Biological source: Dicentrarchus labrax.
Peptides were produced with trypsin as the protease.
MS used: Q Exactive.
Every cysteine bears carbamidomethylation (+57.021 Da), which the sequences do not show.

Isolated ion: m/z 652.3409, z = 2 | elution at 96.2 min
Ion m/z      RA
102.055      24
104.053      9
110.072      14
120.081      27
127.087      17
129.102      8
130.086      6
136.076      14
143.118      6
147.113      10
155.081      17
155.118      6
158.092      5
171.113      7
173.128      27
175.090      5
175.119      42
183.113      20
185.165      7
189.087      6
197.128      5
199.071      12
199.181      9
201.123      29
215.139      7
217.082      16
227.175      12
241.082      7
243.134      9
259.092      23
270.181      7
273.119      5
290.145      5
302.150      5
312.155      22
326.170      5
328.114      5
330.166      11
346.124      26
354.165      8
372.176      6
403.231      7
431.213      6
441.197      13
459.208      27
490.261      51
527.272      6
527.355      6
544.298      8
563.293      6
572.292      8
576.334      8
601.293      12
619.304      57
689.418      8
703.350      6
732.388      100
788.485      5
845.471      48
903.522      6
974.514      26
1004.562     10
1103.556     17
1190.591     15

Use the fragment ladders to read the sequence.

Precursor (2+) at m/z 652.3409: neutral mass 1302.667 Da.

y-ion series, C-terminus onward, starting at 19.018 (water plus a proton):
y1 175.119: +156.101 = R
y2 290.145: +115.026 = D
y3 403.231: +113.086 = L/I
y4 490.261: +87.030 = S
y5 619.304: +129.043 = E
y6 732.388: +113.084 = L/I
y7 845.471: +113.083 = L/I
y8 974.514: +129.043 = E
y9 1103.556: +129.042 = E
y10 1190.591: +87.035 = S
Interval from the last y ion to the full peptide (MH+): 113.08 = L/I

With a proton (1.007) as the starting point, the b ladder from the N-terminus reads:
b2 201.123: +200.116 = a gap that could be L/I + S, or T + V
b3 330.166: +129.043 = E
b4 459.208: +129.042 = E
b5 572.292: +113.084 = L/I

Peptide: LSEEILESLDR | calculated mass: 1302.667 Da. The mass differences alone cannot distinguish L from I.

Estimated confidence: 99%
Peak assignments: 102.055 -> imm E, 158.092 -> y1-NH3, 173.128 -> a2, 175.119 -> y1, 183.113 -> b2-H2O, 189.087 -> int. SE-CO, 199.071 -> int. SE-H2O, 199.181 -> int. IL-CO, 201.123 -> b2, 215.139 -> int. EI-CO, 217.082 -> int. SE, 227.175 -> int. IL, 241.082 -> int. EE-H2O, 243.134 -> int. EI, 259.092 -> int. EE, 273.119 -> y2-NH3, 290.145 -> y2, 312.155 -> b3-H2O, 328.114 -> int. SEE-H2O, 330.166 -> b3, 346.124 -> int. SEE, 354.165 -> int. EEI-H2O, 372.176 -> int. EEI, 403.231 -> y3, 431.213 -> a4, 441.197 -> b4-H2O, 459.208 -> b4, 490.261 -> y4, 544.298 -> a5, 572.292 -> b5, 601.293 -> y5-H2O, 619.304 -> y5, 732.388 -> y6, 845.471 -> y7, 974.514 -> y8, 1103.556 -> y9, 1190.591 -> y10